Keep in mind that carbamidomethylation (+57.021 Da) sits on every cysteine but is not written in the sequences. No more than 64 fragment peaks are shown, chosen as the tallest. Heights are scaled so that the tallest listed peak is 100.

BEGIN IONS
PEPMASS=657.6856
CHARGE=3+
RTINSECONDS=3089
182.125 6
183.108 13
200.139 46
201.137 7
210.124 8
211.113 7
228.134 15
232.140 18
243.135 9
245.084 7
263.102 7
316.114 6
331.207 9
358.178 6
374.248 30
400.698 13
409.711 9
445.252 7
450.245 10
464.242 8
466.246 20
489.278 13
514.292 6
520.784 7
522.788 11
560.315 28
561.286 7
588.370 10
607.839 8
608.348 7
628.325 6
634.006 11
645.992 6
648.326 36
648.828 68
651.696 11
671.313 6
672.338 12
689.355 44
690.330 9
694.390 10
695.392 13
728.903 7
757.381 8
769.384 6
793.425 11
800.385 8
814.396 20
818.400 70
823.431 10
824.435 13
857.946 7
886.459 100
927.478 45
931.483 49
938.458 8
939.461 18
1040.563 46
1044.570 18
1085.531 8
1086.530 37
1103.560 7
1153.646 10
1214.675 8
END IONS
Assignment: AKGEELEGLLLEEADARK
Certainty: 99%
PTMs: none
Monoisotopic mass: 1970.0320 Da
Precursor mass error: +1.5 ppm
Protein: Splicing factor Cactin (TGME49_244380, S8GPP8)
Residues: 394-411
Precursor neutral mass: 1970.035 Da
Order not fixed by the main ion series: A16-K18
Identified fragments:
mz,ion
374.248,y_3
489.278,y_4
560.315,y_5
689.355,y_6
818.400,y_7
931.483,y_8
466.246,y_8++
1044.570,y_9
522.788,y_9++
1214.675,y_11
607.839,y_11++
728.903,y_13++
793.425,y_14++
857.946,y_15++
886.459,y_16++
634.006,y_17+++
200.139,b_2
628.325,b_6
814.396,b_8
927.478,b_9
464.242,b_9++
1040.563,b_10
520.784,b_10++
1153.646,b_11
800.385,y_7-H2O
400.698,y_7-H2O++
243.135,int(EL)
316.114,int(GEE)
Further peaks fit a co-eluting peptide: QVFDESYLVGR (2+), giving b_2 228.134, y_2 232.140, y_3 331.207, y_6 694.390, y_7 823.431, y_8 938.458, y_9 1085.531

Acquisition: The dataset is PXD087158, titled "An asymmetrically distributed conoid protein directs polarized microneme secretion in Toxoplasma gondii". Biological source: Toxoplasma gondii ME49. Sample details: extract: streptavidin enrichment of biotinylated proteins, in-gel tryptic digest. Digested with trypsin.